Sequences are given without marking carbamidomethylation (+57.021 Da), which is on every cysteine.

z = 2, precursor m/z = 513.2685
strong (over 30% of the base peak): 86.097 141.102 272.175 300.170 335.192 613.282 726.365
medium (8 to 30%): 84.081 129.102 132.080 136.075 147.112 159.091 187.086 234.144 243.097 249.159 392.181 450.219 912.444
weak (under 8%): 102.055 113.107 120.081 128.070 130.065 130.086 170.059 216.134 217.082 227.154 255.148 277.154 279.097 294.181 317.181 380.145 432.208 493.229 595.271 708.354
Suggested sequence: IWIYDTSK (0.65) / LWIYDTSK (0.30)
Explained peaks, taking the likeliest candidate: 84.08 [K-NH3 immonium] | 86.10 [L/I immonium] | 129.10 [y1-H2O] | 130.09 [y1-NH3] | 136.08 [Y immonium] | 147.11 [y1] | 159.09 [W immonium] | 216.13 [y2-H2O] | 217.08 [DT internal] | 234.14 [y2] | 249.16 [IY-CO internal] | 272.18 [a2] | 277.15 [IY internal] | 279.10 [YD internal] | 300.17 [b2] | 317.18 [y3-H2O] | 335.19 [y3] | 380.15 [YDT internal] | 392.18 [IYD internal] | 432.21 [y4-H2O] | 450.22 [y4] | 493.23 [IYDT internal] | 595.27 [y5-H2O] | 613.28 [y5] | 708.35 [y6-H2O] | 726.37 [y6] | 912.44 [y7]

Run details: Material from Mus musculus was analysed. Recorded for this sample: genotype: wild type; treatment: IgG control pull-down. The digesting enzyme was trypsin. Note that the data were acquired on Q Exactive with HCD fragmentation.